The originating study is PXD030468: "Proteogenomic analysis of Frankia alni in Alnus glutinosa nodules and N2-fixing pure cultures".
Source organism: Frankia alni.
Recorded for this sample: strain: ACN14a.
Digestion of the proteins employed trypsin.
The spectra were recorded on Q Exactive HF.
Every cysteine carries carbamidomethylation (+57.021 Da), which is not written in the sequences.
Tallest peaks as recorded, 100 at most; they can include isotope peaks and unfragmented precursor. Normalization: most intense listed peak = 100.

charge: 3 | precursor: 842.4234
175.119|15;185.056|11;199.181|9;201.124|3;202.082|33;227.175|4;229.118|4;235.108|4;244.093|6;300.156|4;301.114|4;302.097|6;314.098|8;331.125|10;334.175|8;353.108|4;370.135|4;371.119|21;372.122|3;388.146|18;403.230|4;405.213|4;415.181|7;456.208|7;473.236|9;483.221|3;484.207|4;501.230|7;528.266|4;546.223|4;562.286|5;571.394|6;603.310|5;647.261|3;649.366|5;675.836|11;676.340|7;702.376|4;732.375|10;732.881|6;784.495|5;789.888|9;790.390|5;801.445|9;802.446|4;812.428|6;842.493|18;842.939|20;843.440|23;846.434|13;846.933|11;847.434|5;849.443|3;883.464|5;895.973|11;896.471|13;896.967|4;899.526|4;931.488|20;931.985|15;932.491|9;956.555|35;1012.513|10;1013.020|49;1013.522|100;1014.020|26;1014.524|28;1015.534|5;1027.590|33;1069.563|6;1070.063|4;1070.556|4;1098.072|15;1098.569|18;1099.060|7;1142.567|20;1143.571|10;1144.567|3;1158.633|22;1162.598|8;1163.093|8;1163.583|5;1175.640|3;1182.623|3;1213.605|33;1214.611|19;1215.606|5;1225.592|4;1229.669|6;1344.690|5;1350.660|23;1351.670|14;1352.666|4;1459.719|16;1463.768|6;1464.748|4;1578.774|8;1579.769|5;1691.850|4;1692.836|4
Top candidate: SNEGIYAVIDLHAEPDVVAELDR (0.99)
Molecular formula: C110H173N29O39 | Mass error: +1.5 ppm | Matched intensity: 69% | Backbone bonds with an ion: 18 of 22 | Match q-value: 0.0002
Peak labels:
ion	m/z
y1	175.119
y3	403.230
y5	603.310
y6	702.376
y7	801.445
y9	1013.522
y10	1142.567
y11	1213.605
y12	1350.660
y12(2+)	675.836
y13(2+)	732.375
y14	1578.774
y14(2+)	789.888
y15	1691.850
y15(2+)	846.434
y16(2+)	895.973
y17(2+)	931.488
y18(2+)	1013.020
y19(2+)	1069.563
y20(2+)	1098.072
y21(2+)	1162.598
b2	202.082
b3	331.125
b4	388.146
b5	501.230
b2-17	185.056
b3-17	314.098
b4-18	370.135
b4-17	371.119
b5-18	483.221
b5-17	484.207
b6-17	647.261
a5	473.236
int(ID-28)	201.124
int(ID)	229.118
int(YA)	235.108
int(NE)	244.093
int(EGI)	300.156
int(NEG)	301.114
int(GIY)	334.175
int(GIYA)	405.213
b4-17 13C	372.122
y12(2+) 13C	676.340
y13(2+) 13C	732.881
y14(2+) 13C	790.390
y7 13C	802.446
y15(2+) 13C	846.933
y15(2+) 13C2	847.434
y16(2+) 13C	896.471
y16(2+) 13C2	896.967
y17(2+) 13C	931.985
y17(2+) 13C2	932.491
y9 13C	1014.524
y9 13C2	1015.534
y19(2+) 13C	1070.063
y19(2+) 13C2	1070.556
y20(2+) 13C	1098.569
y10 13C	1143.571
y10 13C2	1144.567
y21(2+) 13C	1163.093
y11 13C	1214.611
y11 13C2	1215.606
y12 13C	1351.670
y12 13C2	1352.666
y14 13C	1579.769